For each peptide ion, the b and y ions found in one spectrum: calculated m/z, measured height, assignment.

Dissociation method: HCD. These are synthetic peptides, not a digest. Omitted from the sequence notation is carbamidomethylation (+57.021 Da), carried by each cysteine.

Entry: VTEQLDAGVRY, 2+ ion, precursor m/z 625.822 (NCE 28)
(182.081,30) [y1] (201.123,322) [b2] (330.166,52) [b3]
(338.182,201) [y2] (340.672,7) [y6²⁺] (397.214,30) [y7²⁺]
(437.251,55) [y3] (458.225,169) [b4] (461.243,72) [y8²⁺]
(494.272,379) [y4] (525.764,67) [y9²⁺] (535.285,53) [b10²⁺]
(565.309,517) [y5] (571.309,86) [b5] (576.288,109) [y10²⁺]
(680.336,999) [y6] (686.336,36) [b6] (757.373,15) [b7]
(793.420,737) [y7] (814.394,19) [b8] (913.463,11) [b9]
(921.479,502) [y8] (1050.521,527) [y9] (1069.564,8) [b10]
(1151.569,185) [y10]

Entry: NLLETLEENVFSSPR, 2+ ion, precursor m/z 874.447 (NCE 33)
(175.119,55) [y1] (228.134,810) [b2] (272.172,303) [y2]
(341.218,696) [b3] (359.204,294) [y3] (446.236,297) [y4]
(470.261,121) [b4] (571.309,84) [b5] (593.304,477) [y5]
(692.373,151) [y6] (806.416,320) [y7] (935.458,528) [y8]
(1064.501,999) [y9] (1177.585,579) [y10] (1278.632,853) [y11]
(1389.690,154) [b12] (1407.675,991) [y12] (1520.759,374) [y13]

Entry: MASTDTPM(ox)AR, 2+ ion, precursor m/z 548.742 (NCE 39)
(175.119,599) [y1] (203.085,974) [b2] (246.156,143) [y2]
(290.117,250) [b3] (393.191,32) [y3] (490.244,860) [y4]
(591.292,999) [y5] (706.319,570) [y6] (807.367,255) [y7]
(894.399,470) [y8] (965.436,201) [y9]

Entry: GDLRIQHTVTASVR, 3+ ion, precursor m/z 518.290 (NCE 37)
(173.056,27) [b2] (175.119,223) [y1] (274.187,45) [y2]
(342.195,25) [b6²⁺] (361.219,128) [y3] (367.214,12) [y7²⁺]
(410.725,186) [b7²⁺] (432.257,227) [y4] (435.743,15) [y8²⁺]
(442.241,125) [b4] (461.249,132) [b8²⁺] (510.783,10) [b9²⁺]
(533.304,999) [y5] (555.325,92) [b5] (632.373,596) [y6]
(634.365,25) [y11²⁺] (683.383,479) [b6] (690.907,10) [y12²⁺]
(733.420,406) [y7] (820.442,99) [b7] (870.479,57) [y8]

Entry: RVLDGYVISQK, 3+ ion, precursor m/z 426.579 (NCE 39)
(138.089,29) [y2²⁺] (147.113,807) [y1] (256.177,124) [b2]
(275.171,124) [y2] (362.203,755) [y3] (369.261,152) [b3]
(475.287,485) [y4] (484.288,756) [b4] (541.309,999) [b5]
(574.356,147) [y5] (704.373,447) [b6] (803.441,77) [b7]

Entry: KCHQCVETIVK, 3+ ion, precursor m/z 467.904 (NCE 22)
(147.113,787) [y1] (213.600,77) [b3²⁺] (246.181,324) [y2]
(277.629,375) [b4²⁺] (289.133,43) [b2] (344.716,22) [y6²⁺]
(357.644,660) [b5²⁺] (359.265,68) [y3] (407.178,612) [b6²⁺]
(424.731,135) [y7²⁺] (426.192,834) [b3] (460.313,347) [y4]
(471.700,383) [b7²⁺] (488.760,999) [y8²⁺] (522.224,857) [b8²⁺]
(554.250,71) [b4] (557.290,169) [y9²⁺] (578.766,983) [b9²⁺]
(589.356,748) [y5] (628.300,617) [b10²⁺] (637.305,988) [y10²⁺]
(688.424,431) [y6] (714.281,40) [b5] (813.349,49) [b6]
(848.455,290) [y7] (942.392,18) [b7] (976.513,43) [y8]
(1043.440,39) [b8] (1156.524,49) [b9]

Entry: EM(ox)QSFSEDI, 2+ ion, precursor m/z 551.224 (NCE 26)
(132.102,625) [y1] (247.129,999) [y2] (277.085,72) [b2]
(376.171,38) [y3] (405.144,112) [b3] (463.203,85) [y4]
(492.176,130) [b4] (610.272,25) [y5] (639.244,241) [b5]
(726.276,125) [b6] (855.319,159) [b7] (970.346,392) [b8]

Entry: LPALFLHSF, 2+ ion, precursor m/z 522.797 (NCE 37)
(166.086,180) [y1] (211.144,271) [b2] (253.118,255) [y2]
(282.181,512) [b3] (390.177,999) [y3] (395.265,50) [b4]
(396.742,14) [b7²⁺] (466.255,375) [y8²⁺] (503.261,234) [y4]
(542.334,296) [b5] (650.330,256) [y5] (655.418,24) [b6]
(763.414,315) [y6] (834.451,385) [y7] (931.504,100) [y8]

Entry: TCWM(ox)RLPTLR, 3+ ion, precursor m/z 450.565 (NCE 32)
(175.119,349) [y1] (243.655,91) [y4²⁺] (262.086,292) [b2]
(288.203,49) [y2] (376.154,83) [b5²⁺] (378.248,155) [y6²⁺]
(389.251,111) [y3] (451.766,261) [y7²⁺] (486.303,789) [y4]
(544.805,999) [y8²⁺] (599.388,119) [y5] (624.821,437) [y9²⁺]
(751.301,34) [b5]

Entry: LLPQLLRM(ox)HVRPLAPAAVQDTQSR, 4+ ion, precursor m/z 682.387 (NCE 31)
(175.119,169) [y1] (227.175,172) [b2] (246.132,28) [y4²⁺]
(262.151,114) [y2] (367.675,100) [y6²⁺] (390.210,91) [y3]
(417.209,76) [y7²⁺] (491.257,410) [y4] (584.687,24) [b15³⁺]
(606.284,700) [y5] (608.366,81) [b16³⁺] (632.045,54) [b17³⁺]
(687.414,26) [b11²⁺] (734.343,950) [y6] (759.087,34) [y20³⁺]
(828.001,164) [b14²⁺] (833.411,197) [y7] (834.124,999) [y22³⁺]
(871.818,27) [y23³⁺] (904.448,75) [y8] (912.045,250) [b16²⁺]
(947.564,608) [b17²⁺] (975.485,49) [y9] (997.098,140) [b18²⁺]
(1072.538,29) [y10]

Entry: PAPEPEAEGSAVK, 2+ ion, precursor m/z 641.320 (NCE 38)
(147.113,352) [y1] (169.097,544) [b2] (246.181,83) [y2]
(266.150,68) [b3] (317.218,51) [y3] (395.193,65) [b4]
(444.227,647) [y9²⁺] (461.272,203) [y5] (557.275,61) [y11²⁺]
(590.314,119) [y6] (661.352,271) [y7] (790.394,146) [y8]
(887.447,999) [y9] (1016.490,90) [y10] (1113.542,180) [y11]